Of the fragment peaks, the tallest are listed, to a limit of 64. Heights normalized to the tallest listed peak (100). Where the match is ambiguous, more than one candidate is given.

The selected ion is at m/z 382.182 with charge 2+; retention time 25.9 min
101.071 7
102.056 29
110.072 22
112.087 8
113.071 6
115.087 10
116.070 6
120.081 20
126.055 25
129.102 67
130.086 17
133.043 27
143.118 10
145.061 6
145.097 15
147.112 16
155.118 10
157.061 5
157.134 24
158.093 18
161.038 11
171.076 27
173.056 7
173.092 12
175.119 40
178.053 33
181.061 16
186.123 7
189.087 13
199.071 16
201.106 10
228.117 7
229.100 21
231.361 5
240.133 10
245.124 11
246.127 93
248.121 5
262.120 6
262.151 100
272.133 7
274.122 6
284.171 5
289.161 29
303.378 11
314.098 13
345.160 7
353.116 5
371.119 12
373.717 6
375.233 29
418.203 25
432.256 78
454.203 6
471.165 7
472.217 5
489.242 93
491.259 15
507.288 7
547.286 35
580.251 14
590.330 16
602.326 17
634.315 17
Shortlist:
  ESDGLSR | near certain, 99%
PTMs: none
Formula: C29H50N10O14
Explained intensity: 33%
Bonds covered: 6 of 6
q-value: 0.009
Residues the ladder does not order: none
Fragment assignments:
102.056,a1
112.087,immonium R-17
158.093,y1-17
175.119,y1
189.087,a2
199.071,b2-18
245.124,y2-17
262.151,y2
314.098,b3-18
371.119,b4-18
375.233,y3
432.256,y4
547.286,y5
634.315,y6

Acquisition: Peptides were produced with trypsin as the protease. Mass spectrometer: Q Exactive. Fragmentation method: HCD.